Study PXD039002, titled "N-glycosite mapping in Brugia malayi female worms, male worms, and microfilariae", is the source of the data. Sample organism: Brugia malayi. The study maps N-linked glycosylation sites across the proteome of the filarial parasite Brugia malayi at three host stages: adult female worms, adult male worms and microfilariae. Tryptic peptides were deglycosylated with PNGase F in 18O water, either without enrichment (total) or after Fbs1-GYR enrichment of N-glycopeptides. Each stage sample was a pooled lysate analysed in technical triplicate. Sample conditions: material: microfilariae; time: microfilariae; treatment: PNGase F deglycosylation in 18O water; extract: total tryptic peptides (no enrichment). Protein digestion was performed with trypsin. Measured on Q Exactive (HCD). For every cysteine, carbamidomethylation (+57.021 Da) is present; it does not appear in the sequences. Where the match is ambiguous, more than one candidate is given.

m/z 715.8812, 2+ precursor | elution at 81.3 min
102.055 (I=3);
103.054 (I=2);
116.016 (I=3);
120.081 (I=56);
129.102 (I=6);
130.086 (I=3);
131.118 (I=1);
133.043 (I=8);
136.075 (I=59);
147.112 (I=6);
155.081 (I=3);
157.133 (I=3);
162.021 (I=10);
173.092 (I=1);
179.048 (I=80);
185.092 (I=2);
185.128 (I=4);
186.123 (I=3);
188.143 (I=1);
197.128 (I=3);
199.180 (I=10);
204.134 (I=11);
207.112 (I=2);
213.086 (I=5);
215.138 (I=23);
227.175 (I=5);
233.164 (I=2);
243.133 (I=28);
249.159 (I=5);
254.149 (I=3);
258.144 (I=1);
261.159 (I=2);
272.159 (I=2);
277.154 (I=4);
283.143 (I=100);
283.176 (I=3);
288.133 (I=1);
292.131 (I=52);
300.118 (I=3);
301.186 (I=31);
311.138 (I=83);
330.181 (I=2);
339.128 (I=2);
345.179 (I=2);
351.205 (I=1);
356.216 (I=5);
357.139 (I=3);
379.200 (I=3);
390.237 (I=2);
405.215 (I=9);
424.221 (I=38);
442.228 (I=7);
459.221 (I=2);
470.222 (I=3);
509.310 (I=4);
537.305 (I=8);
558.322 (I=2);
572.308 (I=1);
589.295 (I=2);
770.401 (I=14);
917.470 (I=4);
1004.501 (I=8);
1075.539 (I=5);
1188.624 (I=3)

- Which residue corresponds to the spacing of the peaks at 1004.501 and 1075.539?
  Difference 71.038, in line with alanine (A) (residue mass 71.037).

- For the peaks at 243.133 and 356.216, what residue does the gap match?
  Gap 113.083: leucine or isoleucine (L/I), residue mass 113.084.

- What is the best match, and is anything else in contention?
  1. LELASFPDSGLPGK, high

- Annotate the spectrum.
  147.11 y1 +K
204.13 y2 +G
301.19 y3 +P
558.32 y6 +SGL
770.40 y8 +PD
917.47 y9 +F
1004.50 y10 +S
1075.54 y11 +A
1188.62 y12 +L
243.13 b2 +LE
356.22 b3 +L
129.10 y1-18
130.09 y1-17
186.12 y2-18
283.18 y3-18
215.14 a2
254.15 internal-LAS-18
258.14 internal-SGL
272.16 internal-LAS
300.12 internal-PDS
357.14 internal-PDSG
470.22 internal-PDSGL
102.06 E immonium
120.08 F immonium

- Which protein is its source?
  Bm6990 (Bm6990, A0A1U7F3R9), residues 1880 to 1893; number of other genes with the same peptide: 1.

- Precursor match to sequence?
  That is an error of +1.8 ppm, since the calculated m/z is 715.8799.

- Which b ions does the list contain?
  b2 and b3.

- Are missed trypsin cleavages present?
  No.